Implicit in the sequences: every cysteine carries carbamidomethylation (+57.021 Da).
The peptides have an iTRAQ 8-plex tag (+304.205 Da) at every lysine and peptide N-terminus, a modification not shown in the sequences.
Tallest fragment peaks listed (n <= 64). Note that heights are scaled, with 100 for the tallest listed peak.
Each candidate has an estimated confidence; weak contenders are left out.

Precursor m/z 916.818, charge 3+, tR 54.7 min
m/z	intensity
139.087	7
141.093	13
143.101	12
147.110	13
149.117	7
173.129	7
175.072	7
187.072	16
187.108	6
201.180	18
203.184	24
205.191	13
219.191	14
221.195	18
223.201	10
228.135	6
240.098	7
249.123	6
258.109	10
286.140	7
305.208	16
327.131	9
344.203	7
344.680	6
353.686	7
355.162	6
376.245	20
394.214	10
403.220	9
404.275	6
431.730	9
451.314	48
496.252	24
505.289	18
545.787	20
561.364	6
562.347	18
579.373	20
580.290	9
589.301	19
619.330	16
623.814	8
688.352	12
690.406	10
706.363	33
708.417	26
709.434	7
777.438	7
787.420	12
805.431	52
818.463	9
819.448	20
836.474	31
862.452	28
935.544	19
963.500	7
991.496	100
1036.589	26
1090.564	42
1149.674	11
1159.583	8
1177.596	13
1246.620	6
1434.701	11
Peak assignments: {"451.314": "y1+", "579.373": "y2+", "708.417": "y3+", "836.474": "y4+", "935.544": "y5+", "1036.589": "y6+", "1149.674": "y7+", "376.245": "b1+", "505.289": "b2+", "619.330": "b3+", "706.363": "b4+", "805.431": "b5+", "862.452": "b6+", "991.496": "b7+", "1090.564": "b8+", "1177.596": "b9+", "561.364": "y2-H2O+", "562.347": "y2-NH3+", "690.406": "y3-H2O+", "818.463": "y4-H2O+", "819.448": "y4-NH3+", "963.500": "y15-H2O++", "688.352": "b4-H2O+", "787.420": "b5-H2O+", "1159.583": "b9-H2O+", "1246.620": "b10-H2O+", "1434.701": "b12-H2O+", "777.438": "a5+", "175.072": "int SS", "187.072": "int GE", "187.108": "int SV", "228.135": "int VQ", "240.098": "int QE-H2O", "249.123": "int TF", "258.109": "int QE", "286.140": "int VGE"}
Candidate peptides:
* AENSVGEVSSSTFLTVQEQK - 99%
Mods: only the fixed ones
Bond coverage: 16 of 19
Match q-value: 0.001
Precursor neutral mass: 2747.432 Da
Order not fixed by the main ion series: S10-F13

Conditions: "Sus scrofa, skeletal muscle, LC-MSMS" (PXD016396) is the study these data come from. The origin of the sample is Sus scrofa domesticus. Sample details: run type: fraction series; strain: Duroc x Landrace x Large White crossbred; material: longissimus dorsi skeletal muscle; multiplexed diets: control (1.31% lysine), lysine deficiency (0.83% lysine), lysine rescue, pooled reference; fraction: 12. For digestion, trypsin was used. Fragmentation: HCD; instrument: Orbitrap Fusion.